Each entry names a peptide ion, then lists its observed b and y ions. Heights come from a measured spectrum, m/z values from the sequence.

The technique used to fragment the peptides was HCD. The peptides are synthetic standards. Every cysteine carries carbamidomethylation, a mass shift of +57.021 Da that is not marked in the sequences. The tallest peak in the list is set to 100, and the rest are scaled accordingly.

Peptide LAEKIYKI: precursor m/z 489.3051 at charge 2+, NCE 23
<pre>
132.102 (I=23) [y1]
185.128 (I=53) [b2]
260.197 (I=17) [y2]
314.171 (I=11) [b3]
332.723 (I=1) [y5²⁺]
397.245 (I=23) [y6²⁺]
423.260 (I=15) [y3]
423.758 (I=73) [b7²⁺]
432.763 (I=100) [y7²⁺]
442.266 (I=12) [b4]
536.344 (I=14) [y4]
555.350 (I=23) [b5]
664.439 (I=19) [y5]
718.413 (I=37) [b6]
793.482 (I=55) [y6]
846.508 (I=24) [b7]
864.519 (I=56) [y7]
</pre>

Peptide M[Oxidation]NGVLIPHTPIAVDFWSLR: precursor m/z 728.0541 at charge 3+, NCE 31
<pre>
175.119 (I=10) [y1]
262.086 (I=38) [b2]
288.203 (I=3) [y2]
319.107 (I=24) [b3]
375.235 (I=7) [y3]
418.175 (I=15) [b4]
439.731 (I=3) [b8²⁺]
490.255 (I=2) [b9²⁺]
531.260 (I=6) [b5]
561.314 (I=11) [y4]
602.330 (I=8) [y10²⁺]
644.344 (I=9) [b6]
652.854 (I=3) [y11²⁺]
708.383 (I=37) [y5]
721.383 (I=6) [y12²⁺]
741.396 (I=3) [b7]
769.909 (I=33) [y13²⁺]
823.410 (I=28) [y6]
826.451 (I=6) [y14²⁺]
882.993 (I=5) [y15²⁺]
922.478 (I=19) [y7]
932.528 (I=2) [y16²⁺]
961.038 (I=3) [y17²⁺]
979.503 (I=4) [b9]
993.515 (I=35) [y8]
1018.060 (I=2) [y18²⁺]
1106.599 (I=9) [y9]
1203.652 (I=100) [y10]
1260.677 (I=5) [b12]
1304.700 (I=22) [y11]
1441.759 (I=5) [y12]
1538.811 (I=22) [y13]
</pre>

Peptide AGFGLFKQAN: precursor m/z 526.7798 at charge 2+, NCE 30
<pre>
129.066 (I=15) [b2]
133.061 (I=73) [y1]
204.098 (I=19) [y2]
276.134 (I=15) [b3]
332.156 (I=16) [y3]
333.156 (I=30) [b4]
360.706 (I=7) [y6²⁺]
425.235 (I=4) [b8²⁺]
446.240 (I=13) [b5]
460.251 (I=50) [y4]
462.751 (I=8) [y8²⁺]
491.261 (I=4) [y9²⁺]
593.308 (I=4) [b6]
607.320 (I=100) [y5]
720.404 (I=28) [y6]
721.403 (I=24) [b7]
777.425 (I=89) [y7]
849.462 (I=22) [b8]
920.499 (I=30) [b9]
924.494 (I=7) [y8]
981.515 (I=6) [y9]
</pre>

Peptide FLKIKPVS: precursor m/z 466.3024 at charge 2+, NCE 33
<pre>
106.050 (I=10) [y1]
205.118 (I=5) [y2]
261.160 (I=26) [b2]
302.171 (I=78) [y3]
336.226 (I=24) [y6²⁺]
364.247 (I=15) [b6²⁺]
389.255 (I=8) [b3]
392.768 (I=18) [y7²⁺]
413.781 (I=13) [b7²⁺]
430.266 (I=35) [y4]
502.339 (I=23) [b4]
543.350 (I=35) [y5]
630.434 (I=5) [b5]
671.445 (I=100) [y6]
784.529 (I=17) [y7]
</pre>

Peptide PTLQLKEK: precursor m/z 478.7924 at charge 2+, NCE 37
<pre>
147.113 (I=91) [y1]
199.108 (I=68) [b2]
276.155 (I=35) [y2]
312.192 (I=17) [b3]
404.250 (I=71) [y3]
440.250 (I=36) [b4]
517.334 (I=60) [y4]
553.334 (I=5) [b5]
645.393 (I=31) [y5]
758.477 (I=77) [y6]
810.472 (I=26) [b7]
859.525 (I=100) [y7]
</pre>

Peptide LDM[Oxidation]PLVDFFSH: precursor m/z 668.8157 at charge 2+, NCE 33
<pre>
156.077 (I=100) [y1]
229.118 (I=26) [b2]
243.109 (I=38) [y2]
376.154 (I=30) [b3]
390.177 (I=11) [y3]
481.243 (I=15) [y8²⁺]
537.246 (I=14) [y4]
554.760 (I=9) [y9²⁺]
652.273 (I=26) [y5]
751.341 (I=21) [y6]
864.425 (I=9) [y7]
961.478 (I=60) [y8]
</pre>